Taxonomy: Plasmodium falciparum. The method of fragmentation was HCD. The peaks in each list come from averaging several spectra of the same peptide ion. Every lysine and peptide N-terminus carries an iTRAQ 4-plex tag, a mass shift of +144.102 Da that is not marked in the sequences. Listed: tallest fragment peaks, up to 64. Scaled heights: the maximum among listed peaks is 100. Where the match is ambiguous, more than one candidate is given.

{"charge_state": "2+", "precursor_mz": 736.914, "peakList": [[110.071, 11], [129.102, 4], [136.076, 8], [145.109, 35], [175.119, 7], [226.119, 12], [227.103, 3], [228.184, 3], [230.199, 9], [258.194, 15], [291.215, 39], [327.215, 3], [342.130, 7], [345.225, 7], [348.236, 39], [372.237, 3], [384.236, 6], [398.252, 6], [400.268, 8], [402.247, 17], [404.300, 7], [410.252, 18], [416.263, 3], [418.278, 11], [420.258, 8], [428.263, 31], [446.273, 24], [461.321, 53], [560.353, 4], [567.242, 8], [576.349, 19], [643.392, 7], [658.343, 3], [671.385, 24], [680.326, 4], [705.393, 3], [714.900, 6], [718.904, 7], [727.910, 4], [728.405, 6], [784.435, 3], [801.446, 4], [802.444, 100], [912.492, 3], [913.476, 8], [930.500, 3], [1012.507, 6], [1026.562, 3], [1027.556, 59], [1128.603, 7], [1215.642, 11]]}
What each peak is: y1 +K = 291.22, y2 +G = 348.24, y3 +I = 461.32, y4 +D = 576.35, y5 +E = 705.39, y6 +P = 802.44, y7 +Q = 930.50, y8 +P = 1027.56, y9 +T = 1128.60, y10 +S = 1215.64, b1 +L = 258.19, b2 +S = 345.23, b3 +T = 446.27, b5 +PQ = 671.39, b8 +PED = 1012.51, y6-H2O = 784.44, y7-H2O = 912.49, y7-NH3 = 913.48, b2-H2O = 327.22, b3-H2O = 428.26, a1 = 230.20, a3 = 418.28, a5 = 643.39, precursor-H2O²⁺ = 727.91, precursor-NH3²⁺ = 728.41, internal PQ = 226.12, internal PE = 227.10, internal PED = 342.13, internal PQPED = 567.24, internal PQPEDI = 680.33, intact tag = 145.11
Putative peptide: LSTPQPEDIGK (confidence 0.99)
Molecular formula: C59[13C]6H109N15[15N]2O21
Calculated mass: 1471.8126 Da
Intensity explained: 81%
Order not fixed by the main ion series: none